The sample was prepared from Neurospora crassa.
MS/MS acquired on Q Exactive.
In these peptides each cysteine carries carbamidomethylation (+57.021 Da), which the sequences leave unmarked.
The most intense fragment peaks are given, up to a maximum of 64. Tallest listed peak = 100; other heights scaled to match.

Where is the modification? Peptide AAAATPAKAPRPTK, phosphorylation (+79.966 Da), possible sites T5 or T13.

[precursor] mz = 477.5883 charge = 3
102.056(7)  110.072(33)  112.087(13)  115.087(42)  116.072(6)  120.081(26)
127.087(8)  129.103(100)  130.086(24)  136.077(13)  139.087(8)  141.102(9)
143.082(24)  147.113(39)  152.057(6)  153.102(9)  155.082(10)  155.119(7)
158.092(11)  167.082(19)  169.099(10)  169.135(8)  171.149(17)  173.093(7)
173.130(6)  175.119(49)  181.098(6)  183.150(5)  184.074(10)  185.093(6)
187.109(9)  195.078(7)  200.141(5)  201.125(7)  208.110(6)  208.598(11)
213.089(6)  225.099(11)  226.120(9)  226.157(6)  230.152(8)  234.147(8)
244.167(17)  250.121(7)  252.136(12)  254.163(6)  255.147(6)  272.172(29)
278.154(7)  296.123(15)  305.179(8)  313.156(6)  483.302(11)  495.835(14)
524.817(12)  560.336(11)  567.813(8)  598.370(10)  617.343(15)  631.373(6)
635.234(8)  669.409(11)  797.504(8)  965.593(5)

y_5 at 598.370, y_6 at 669.409 and y_7 at 797.504: consistent with T5, not with T13. The answer is T5, corresponding to AAAAT[Phospho]PAKAPRPTK.

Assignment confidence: very strong
Fragment assignments:
mz,ion
147.113,y_1
598.370,y_5
669.409,y_6
797.504,y_7
965.593,y_9
483.302,y_9^2+
143.082,b_2
129.103,y_1-H2O
130.086,y_1-NH3
230.152,y_2-H2O
116.072,y_2-NH3^2+
524.817,y_10-H3PO4^2+
560.336,y_11-H3PO4^2+
631.373,y_13-H3PO4^2+
115.087,a_2
112.087,immonium R-NH3